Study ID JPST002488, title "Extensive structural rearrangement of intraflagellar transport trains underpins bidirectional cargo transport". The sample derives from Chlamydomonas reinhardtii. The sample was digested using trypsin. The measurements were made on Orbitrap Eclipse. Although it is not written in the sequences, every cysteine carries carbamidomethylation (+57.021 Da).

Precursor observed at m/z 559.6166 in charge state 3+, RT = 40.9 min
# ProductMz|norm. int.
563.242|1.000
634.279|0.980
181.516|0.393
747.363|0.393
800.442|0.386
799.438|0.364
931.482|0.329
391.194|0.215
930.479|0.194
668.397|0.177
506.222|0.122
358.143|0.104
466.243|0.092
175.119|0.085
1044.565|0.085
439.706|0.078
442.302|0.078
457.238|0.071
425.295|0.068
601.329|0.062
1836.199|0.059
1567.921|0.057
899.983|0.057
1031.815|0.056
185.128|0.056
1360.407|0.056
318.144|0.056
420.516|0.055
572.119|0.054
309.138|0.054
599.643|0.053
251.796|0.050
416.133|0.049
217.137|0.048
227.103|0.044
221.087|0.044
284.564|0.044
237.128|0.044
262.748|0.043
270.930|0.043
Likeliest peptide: KVLTPEMMLAGDSER
Reliability: 0.99
PTMs: none | Mass error: +0.4 ppm | Matched intensity: 62% | Cleavages seen: 9 of 14 | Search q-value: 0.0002 | Source protein: Uncharacterized protein (CHLRE_11g477850v5, A0A2K3D8G2) | Position in protein: 472-486 | Species: Chlamydomonas reinhardtii | Order not fixed by the main ion series: K1-T4, P5-E6, S13-E14
Fragment annotation:
175.119	y1
185.128	internal-LA
227.103	internal-PE
358.143	internal-PEM
391.194	y3
439.706	y8++
442.302	b4
506.222	y4
563.242	y5
634.279	y6
668.397	b6
747.363	y7
799.438	b7
930.479	b8